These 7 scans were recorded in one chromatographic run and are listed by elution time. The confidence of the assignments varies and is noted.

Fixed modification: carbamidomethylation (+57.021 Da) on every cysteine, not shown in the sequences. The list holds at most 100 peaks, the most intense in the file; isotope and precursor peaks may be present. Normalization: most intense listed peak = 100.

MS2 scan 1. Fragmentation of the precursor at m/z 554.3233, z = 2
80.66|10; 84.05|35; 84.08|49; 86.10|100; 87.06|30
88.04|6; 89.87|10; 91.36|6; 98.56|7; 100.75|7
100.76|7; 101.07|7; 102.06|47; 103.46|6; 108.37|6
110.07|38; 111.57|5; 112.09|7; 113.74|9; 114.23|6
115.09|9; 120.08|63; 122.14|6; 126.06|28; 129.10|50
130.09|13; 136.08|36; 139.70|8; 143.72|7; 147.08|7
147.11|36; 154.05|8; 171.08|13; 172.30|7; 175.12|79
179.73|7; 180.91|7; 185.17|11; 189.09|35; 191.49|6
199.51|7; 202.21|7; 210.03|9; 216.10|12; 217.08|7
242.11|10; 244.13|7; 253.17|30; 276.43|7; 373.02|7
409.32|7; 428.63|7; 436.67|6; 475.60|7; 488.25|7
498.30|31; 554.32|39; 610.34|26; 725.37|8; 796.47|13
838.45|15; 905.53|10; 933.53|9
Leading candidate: LRLDLANHR
Match confidence: moderate, 80%
Competing matches: none close
Observed mass: 1106.632 Da
Fragment matches:
175.12: y1
610.34: y5
725.37: y6
838.45: y7
498.30: b4
796.47: b7
933.53: b8
253.17: b2-NH3
905.53: a8
554.32: p^2
86.10: imm L/I
87.06: imm N
88.04: imm D
110.07: imm H
112.09: imm R-NH3

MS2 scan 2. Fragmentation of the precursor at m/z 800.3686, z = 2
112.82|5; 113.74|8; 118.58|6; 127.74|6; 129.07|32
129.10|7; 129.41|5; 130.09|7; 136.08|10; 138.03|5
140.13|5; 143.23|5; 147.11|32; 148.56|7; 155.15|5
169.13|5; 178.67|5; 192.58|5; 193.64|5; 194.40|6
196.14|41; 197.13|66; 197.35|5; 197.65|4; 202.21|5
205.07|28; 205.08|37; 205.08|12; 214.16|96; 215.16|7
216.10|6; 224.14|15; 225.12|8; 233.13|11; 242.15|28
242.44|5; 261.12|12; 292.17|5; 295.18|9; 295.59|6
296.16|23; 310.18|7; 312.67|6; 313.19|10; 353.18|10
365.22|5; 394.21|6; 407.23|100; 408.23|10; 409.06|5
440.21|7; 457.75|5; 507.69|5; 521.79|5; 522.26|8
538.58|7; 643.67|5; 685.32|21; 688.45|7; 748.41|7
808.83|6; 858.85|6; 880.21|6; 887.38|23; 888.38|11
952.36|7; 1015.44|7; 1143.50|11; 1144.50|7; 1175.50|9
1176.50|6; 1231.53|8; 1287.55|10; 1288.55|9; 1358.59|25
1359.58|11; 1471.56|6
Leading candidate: no reliable match
Observed mass: 1598.723 Da

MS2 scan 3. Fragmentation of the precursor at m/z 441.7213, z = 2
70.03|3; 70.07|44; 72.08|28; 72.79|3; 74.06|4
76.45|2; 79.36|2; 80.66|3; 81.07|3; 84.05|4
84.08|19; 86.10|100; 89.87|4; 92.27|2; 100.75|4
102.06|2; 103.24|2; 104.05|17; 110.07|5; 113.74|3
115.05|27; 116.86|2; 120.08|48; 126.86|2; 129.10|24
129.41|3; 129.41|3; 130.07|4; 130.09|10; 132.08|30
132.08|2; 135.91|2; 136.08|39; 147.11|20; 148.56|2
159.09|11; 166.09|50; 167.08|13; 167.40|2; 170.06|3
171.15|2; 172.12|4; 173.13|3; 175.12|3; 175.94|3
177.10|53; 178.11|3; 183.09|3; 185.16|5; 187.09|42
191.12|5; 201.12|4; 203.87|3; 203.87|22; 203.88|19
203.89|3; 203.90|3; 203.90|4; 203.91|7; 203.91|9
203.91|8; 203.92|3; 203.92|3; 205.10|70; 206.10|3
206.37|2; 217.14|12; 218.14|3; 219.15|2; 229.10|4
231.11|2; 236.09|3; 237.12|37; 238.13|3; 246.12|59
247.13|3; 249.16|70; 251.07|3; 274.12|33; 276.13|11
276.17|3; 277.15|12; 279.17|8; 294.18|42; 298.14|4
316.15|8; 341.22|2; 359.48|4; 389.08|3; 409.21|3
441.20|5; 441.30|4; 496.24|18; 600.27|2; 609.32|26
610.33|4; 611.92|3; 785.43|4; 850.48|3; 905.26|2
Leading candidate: SWISDFK
Match confidence: high, 85%
Competing matches: none close
Modifications: none
Bonds covered: 5 of 6
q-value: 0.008
Observed mass: 881.428 Da
Fragment matches:
147.11: y1
294.18: y2
409.21: y3
496.24: y4
609.32: y5
274.12: b2
129.10: y1-H2O
130.09: y1-NH3
276.17: y2-H2O
277.15: y2-NH3
246.12: a2
298.14: internal ISD-H2O
316.15: internal ISD
84.08: imm K-NH3
86.10: imm L/I
120.08: imm F
159.09: imm W
247.13: a2 13C
610.33: y5 13C

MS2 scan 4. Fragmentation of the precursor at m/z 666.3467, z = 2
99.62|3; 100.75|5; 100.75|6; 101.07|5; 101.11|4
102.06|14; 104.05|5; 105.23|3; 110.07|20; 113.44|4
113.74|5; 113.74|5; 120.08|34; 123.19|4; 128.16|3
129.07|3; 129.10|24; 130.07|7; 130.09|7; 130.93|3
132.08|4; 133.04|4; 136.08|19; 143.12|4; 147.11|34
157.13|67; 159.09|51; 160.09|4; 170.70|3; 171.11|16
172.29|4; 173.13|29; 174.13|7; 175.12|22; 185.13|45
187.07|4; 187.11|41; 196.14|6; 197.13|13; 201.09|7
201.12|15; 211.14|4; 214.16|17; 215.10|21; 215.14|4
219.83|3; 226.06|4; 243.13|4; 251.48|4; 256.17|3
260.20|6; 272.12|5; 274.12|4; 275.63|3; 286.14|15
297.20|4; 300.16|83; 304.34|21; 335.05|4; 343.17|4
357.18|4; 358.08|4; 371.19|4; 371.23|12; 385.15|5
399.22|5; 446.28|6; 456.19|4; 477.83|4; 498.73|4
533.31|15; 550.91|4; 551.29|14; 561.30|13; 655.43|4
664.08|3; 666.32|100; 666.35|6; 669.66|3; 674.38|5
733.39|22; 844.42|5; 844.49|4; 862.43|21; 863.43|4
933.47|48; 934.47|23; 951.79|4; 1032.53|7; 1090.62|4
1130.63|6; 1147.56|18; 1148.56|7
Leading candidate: unidentified
Observed mass: 1330.679 Da

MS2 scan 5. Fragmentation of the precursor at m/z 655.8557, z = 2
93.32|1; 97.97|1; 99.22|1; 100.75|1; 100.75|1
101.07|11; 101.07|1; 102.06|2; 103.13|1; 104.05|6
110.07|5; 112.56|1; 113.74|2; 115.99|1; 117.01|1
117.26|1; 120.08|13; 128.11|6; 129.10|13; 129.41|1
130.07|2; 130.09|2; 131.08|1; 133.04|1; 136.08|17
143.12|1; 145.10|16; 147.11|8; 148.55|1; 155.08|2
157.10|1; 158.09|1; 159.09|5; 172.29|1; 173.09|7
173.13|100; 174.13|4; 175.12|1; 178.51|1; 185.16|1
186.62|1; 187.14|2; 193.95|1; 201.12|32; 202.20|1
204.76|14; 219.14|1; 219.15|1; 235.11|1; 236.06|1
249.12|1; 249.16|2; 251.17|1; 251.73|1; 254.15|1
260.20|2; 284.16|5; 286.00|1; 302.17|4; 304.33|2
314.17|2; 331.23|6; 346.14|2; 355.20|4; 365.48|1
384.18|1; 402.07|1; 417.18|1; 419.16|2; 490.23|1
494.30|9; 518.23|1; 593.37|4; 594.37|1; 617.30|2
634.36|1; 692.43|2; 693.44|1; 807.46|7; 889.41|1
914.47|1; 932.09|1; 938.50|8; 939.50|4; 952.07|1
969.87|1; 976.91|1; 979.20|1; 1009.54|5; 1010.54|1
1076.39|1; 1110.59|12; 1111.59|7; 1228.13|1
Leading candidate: not identified
Observed mass: 1309.697 Da

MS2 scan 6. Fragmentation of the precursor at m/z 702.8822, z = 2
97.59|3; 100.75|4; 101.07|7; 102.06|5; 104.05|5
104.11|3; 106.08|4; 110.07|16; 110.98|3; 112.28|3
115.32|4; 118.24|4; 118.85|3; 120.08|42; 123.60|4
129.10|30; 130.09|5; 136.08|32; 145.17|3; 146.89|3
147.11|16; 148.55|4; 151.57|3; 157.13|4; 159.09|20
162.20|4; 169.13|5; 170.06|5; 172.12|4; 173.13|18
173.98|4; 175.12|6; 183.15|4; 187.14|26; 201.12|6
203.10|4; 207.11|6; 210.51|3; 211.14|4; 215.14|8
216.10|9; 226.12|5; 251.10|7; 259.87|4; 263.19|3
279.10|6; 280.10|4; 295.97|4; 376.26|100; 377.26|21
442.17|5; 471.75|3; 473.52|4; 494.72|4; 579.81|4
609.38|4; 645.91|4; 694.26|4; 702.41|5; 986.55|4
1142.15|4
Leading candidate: not identified
Observed mass: 1403.750 Da

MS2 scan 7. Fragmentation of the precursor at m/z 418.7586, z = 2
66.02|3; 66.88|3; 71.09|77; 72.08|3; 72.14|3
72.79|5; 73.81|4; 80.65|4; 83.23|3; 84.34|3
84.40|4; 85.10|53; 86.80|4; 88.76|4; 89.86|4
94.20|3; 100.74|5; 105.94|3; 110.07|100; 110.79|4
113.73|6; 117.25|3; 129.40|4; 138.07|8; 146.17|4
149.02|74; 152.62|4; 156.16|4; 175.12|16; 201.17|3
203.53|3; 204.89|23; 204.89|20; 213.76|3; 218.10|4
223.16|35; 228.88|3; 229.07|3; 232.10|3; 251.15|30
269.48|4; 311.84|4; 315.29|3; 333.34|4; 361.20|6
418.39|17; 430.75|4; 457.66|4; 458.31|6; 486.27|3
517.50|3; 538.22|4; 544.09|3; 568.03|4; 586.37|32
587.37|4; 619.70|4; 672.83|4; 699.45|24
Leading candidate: not identified
Observed mass: 835.503 Da

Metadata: The peptides come from proteins digested with trypsin. Source instrument: Q Exactive.